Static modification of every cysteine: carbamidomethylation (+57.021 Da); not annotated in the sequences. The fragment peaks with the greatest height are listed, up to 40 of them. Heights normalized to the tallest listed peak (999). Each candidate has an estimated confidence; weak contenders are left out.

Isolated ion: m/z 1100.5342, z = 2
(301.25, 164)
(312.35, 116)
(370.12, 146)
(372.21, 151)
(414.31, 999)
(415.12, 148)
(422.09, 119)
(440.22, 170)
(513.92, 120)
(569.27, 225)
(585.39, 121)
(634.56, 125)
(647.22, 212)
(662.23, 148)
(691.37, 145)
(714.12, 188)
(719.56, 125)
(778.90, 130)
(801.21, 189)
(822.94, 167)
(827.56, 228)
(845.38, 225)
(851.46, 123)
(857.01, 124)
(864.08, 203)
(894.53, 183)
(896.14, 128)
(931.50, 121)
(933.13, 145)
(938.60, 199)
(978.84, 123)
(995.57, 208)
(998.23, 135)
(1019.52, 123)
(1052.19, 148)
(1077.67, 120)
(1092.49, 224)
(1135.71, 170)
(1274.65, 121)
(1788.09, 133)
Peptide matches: {"VGAQHSHDYAAWYSNVPGLK": "good, 90%"}
Mods: none; Elemental formula: C100H142N28O29; Calculated mass: 2199.0498 Da; Intensity explained: 22%; Order not fixed by the main ion series: V1-Y9, W12-V16, P17-K20
Ion assignments:
414.31	y_4
569.27	b_11²⁺
995.57	b_9
415.12	y_4+i

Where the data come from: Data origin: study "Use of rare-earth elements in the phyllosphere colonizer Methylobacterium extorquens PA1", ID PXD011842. The sample originates from Methylorubrum extorquens PA1. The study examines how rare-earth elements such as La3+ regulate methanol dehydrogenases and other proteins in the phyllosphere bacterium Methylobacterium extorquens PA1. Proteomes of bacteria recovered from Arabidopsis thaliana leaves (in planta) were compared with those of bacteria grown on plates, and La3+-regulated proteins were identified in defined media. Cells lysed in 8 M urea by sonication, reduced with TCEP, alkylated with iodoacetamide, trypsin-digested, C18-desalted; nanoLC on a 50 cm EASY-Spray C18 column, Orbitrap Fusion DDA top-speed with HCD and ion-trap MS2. For digestion, trypsin was used. Precursors were fragmented using HCD; instrument: Orbitrap Fusion. Low-resolution MS/MS; allow 0.5 m/z on fragment masses.